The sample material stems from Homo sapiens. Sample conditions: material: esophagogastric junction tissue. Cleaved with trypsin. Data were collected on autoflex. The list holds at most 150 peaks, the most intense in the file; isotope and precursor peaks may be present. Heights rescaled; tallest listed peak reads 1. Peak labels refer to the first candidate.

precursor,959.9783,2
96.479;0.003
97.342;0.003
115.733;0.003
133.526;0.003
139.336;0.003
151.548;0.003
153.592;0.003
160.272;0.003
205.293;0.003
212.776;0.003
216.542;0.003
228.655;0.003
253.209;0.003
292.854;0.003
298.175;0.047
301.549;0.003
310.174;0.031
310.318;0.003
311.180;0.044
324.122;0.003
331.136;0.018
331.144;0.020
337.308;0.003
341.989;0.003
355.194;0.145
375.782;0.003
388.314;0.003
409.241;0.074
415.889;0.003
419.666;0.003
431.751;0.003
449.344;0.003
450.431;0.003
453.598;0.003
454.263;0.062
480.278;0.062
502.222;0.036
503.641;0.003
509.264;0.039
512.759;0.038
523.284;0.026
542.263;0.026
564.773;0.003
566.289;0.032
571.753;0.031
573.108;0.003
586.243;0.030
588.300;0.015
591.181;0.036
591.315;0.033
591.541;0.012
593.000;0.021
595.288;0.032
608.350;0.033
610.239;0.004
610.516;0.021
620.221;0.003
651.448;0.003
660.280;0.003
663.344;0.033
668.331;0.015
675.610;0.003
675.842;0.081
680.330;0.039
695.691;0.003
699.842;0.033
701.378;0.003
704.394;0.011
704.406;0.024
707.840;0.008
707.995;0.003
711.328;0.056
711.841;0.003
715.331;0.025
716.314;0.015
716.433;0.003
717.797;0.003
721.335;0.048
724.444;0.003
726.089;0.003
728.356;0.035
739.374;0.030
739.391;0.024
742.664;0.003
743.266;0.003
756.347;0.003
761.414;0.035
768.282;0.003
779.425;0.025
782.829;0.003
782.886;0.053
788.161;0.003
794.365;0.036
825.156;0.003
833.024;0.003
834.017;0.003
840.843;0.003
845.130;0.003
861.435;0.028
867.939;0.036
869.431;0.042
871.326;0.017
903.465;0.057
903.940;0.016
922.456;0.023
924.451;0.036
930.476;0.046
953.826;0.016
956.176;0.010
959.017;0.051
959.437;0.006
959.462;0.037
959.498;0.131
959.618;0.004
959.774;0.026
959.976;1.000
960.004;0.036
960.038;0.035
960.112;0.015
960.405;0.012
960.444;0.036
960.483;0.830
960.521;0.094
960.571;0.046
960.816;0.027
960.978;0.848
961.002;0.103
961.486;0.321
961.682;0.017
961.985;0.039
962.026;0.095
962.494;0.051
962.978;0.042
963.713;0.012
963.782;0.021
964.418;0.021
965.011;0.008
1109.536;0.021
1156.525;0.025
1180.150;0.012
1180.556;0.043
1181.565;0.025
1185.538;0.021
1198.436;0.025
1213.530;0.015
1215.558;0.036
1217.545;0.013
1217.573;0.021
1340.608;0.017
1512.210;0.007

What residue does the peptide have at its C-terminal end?
K, lysine.

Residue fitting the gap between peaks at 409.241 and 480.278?
The spacing comes out at 71.037. That corresponds to alanine (A), residue mass 71.037.

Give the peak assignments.
y2 = 310.174, y3 = 409.241, y4 = 480.278, y6 = 739.374, y11 = 1215.558, y14++ = 782.886, y16++ = 867.939, y17++ = 903.465, b3 = 298.175, b4 = 355.194, b5 = 454.263, b6 = 591.315, b7 = 704.406, b8 = 761.414, b11 = 1109.536, b12 = 1180.556, b13 = 1340.608, b14-H2O++ = 711.328, precursor++ = 959.976, internal LGC(cam) = 331.144, b12 isotope = 1181.565

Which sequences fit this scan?
(ac)-AAIGVHLGC(cam)TSAC(cam)VAVYK
Match confidence: 99%

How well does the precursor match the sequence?
The calculated m/z equals 959.9793; accordingly, the error equals -1.1 ppm.

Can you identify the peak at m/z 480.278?
m/z 480.278 is y4: the last 4 residues (AVYK), charge 1+.